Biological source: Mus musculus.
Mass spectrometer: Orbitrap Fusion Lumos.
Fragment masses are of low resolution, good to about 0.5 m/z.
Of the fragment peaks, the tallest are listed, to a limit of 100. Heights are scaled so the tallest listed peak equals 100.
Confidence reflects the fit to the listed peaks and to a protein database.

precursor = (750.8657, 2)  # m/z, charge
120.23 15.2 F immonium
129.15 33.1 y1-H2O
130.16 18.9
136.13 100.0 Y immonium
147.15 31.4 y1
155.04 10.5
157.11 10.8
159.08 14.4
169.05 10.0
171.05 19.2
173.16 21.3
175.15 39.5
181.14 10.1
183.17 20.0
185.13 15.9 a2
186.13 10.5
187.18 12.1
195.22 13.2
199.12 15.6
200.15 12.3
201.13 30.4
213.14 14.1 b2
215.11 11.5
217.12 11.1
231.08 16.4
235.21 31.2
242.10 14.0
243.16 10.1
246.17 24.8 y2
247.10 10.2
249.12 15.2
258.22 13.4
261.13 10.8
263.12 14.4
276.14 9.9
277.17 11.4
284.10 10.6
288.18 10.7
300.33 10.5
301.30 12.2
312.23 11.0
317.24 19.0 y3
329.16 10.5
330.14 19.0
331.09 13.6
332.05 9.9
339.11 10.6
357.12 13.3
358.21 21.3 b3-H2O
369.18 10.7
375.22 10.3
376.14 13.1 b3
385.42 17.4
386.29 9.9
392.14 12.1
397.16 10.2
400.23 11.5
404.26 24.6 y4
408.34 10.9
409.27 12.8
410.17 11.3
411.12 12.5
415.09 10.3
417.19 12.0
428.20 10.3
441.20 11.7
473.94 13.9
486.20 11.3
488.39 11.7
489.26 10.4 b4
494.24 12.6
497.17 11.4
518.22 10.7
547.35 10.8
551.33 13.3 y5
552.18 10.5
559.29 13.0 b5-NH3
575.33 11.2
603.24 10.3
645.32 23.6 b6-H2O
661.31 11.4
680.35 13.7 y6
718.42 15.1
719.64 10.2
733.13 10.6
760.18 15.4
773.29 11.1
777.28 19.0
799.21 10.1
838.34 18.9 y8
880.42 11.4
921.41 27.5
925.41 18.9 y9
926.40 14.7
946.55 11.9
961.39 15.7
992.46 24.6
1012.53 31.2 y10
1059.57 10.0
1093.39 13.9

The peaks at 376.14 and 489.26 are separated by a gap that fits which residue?
The distance between the peaks is 113.12, which fits the residue mass of leucine or isoleucine (L/I), 113.08.

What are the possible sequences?
(pyro)-QTYLSSGTEFSAVK (high, 99%)

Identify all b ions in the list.
b2, b3 and b4.

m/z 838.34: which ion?
At m/z 838.34: y8, corresponding to the last 8 residues (GTEFSAVK), charge 1+.